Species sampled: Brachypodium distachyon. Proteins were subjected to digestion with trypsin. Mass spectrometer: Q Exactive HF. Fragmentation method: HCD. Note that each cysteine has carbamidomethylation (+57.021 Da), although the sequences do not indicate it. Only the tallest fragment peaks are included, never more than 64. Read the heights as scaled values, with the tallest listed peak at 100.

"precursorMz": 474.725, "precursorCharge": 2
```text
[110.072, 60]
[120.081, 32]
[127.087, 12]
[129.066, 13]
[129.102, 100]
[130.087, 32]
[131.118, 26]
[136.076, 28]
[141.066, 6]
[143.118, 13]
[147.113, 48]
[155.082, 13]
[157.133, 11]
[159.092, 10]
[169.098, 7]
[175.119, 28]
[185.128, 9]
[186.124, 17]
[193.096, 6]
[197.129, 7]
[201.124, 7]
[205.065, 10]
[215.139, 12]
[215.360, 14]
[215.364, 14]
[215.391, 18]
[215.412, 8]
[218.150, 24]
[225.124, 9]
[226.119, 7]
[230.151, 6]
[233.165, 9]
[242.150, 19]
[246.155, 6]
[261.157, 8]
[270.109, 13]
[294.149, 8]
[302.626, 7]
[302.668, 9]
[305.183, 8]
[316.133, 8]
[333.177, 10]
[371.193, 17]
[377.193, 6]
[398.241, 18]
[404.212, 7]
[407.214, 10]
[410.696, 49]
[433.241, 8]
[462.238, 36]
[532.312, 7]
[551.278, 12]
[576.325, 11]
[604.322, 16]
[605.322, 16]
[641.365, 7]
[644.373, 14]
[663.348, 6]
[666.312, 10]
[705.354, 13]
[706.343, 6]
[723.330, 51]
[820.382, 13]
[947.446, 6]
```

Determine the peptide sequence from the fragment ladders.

Taking the precursor at m/z 474.725 with its charge of 2+, we get a neutral mass of 947.435 Da.

y ions: C-terminus first, starting mass water plus a proton (19.018):
y1 147.113: +128.095 = K
y ion 333.177: +186.064 = a gap (could be W, or A + D, or E + G, in either order)
y ion 404.212: +71.035 = A
y ion 551.278: +147.066 = F
y ion 666.312: +115.034 = D
y ion 723.330: +57.018 = G
y ion 820.382: +97.052 = P
From: last y ion; to: whole peptide (MH+); difference: 128.06 = a gap (could be Q, or A + G, in either order)

b series read N-terminus first; origin at a proton (1.007):
b ion 129.066: +128.059 = a gap (could be Q, or A + G, in either order)
b ion 226.119: +97.053 = P

Combined: [gap 128.059]PGDFA[gap 186.064]K. These steps give only the mass of each gap.

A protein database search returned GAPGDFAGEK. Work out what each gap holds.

128.059: GA, 128.059 by calculation
186.064: GE, 186.064 by calculation
Total: 947.435 Da calculated, 947.435 Da from the precursor.

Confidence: almost certain
Fragment assignments:
  147.11 y1
  333.18 y3
  404.21 y4
  551.28 y5
  666.31 y6
  723.33 y7
  820.38 y8
  410.70 y8 2+
  129.07 b2
  226.12 b3
  129.10 y1-H2O
  130.09 y1-NH3
  270.11 int(PGD)
  120.08 F immonium